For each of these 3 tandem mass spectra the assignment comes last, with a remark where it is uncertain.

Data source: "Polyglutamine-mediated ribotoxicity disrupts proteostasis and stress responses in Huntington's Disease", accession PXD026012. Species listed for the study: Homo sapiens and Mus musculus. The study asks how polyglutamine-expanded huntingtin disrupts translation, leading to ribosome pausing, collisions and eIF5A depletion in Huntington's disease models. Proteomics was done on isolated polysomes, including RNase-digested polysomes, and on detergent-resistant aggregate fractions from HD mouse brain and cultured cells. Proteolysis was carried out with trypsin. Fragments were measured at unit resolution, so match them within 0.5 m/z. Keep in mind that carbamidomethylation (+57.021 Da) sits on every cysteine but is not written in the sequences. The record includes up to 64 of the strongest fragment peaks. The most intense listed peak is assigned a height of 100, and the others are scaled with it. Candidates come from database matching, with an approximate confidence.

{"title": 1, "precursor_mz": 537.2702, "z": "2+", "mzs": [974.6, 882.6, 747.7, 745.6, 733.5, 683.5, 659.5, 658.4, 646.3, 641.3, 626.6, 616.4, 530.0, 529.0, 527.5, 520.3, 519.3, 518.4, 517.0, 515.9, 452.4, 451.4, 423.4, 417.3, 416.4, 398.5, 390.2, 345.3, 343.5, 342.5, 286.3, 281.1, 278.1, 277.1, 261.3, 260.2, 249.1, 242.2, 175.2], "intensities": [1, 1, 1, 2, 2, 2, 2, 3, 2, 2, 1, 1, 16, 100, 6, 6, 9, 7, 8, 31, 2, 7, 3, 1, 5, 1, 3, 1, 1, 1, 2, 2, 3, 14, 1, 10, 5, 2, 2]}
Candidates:
- (carb)-EREAELGAR | strong, 85%
- none of these | very weak, 15%
Annotation: 175.2: y1, 416.4: y4, 417.3: y4 M+1, 451.4: y8^2+, 527.5: y5-18, 641.3: b5-17, 658.4: b5

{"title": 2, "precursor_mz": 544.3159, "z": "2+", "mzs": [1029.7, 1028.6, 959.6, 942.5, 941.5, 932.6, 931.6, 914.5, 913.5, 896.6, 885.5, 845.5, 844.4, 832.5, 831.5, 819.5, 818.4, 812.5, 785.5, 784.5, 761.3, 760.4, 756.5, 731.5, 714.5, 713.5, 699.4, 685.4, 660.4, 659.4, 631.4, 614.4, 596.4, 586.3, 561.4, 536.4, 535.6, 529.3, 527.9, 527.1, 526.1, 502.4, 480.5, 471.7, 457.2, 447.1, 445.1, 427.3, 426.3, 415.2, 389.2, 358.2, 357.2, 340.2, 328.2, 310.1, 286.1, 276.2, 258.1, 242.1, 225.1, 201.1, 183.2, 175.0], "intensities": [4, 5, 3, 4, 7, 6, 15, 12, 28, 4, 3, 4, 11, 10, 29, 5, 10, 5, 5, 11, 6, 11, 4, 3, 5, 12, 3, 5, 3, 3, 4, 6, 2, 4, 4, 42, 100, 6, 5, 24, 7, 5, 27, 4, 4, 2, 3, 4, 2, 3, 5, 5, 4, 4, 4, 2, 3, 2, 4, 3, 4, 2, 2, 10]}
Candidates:
- RISAVSVAER | strong, 90%
Annotation: 175.0: y1, 242.1: a2, 286.1: y2-18, 340.2: b3-17, 358.2: y3-17, 535.6: p-18^2+, 561.4: y5, 596.4: b6-18, 614.4: b6, 660.4: y6, 685.4: a7, 713.5: b7, 714.5: b7 M+1, 731.5: y7, 756.5: a8, 784.5: b8, 785.5: b8 M+1, 818.4: y8, 819.5: y8 M+1, 885.5: a9, 913.5: b9, 931.6: y9, 932.6: y9 M+1

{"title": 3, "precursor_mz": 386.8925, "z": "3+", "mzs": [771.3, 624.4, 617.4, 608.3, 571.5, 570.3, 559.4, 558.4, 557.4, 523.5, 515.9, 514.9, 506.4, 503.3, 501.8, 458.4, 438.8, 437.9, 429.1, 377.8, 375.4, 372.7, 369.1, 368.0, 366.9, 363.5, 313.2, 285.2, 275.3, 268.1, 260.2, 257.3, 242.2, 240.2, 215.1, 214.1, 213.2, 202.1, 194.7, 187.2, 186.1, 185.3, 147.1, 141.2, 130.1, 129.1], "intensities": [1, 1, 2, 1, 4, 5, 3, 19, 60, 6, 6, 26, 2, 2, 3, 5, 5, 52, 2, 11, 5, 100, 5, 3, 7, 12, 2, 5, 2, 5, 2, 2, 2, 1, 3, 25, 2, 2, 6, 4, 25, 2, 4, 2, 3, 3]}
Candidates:
- (carb)-LKAWNDIKK | moderate, 65%
- LK(carb)AWNDIKK | very weak, 25%
Too few site-determining ions to place the modification firmly.
Annotation for the first candidate: 147.1: y1, 194.7: y3^2+, 275.3: y2, 285.2: b2, 437.9: y7^2+, 501.8: y8^2+, 503.3: y4, 617.4: y5, 771.3: b6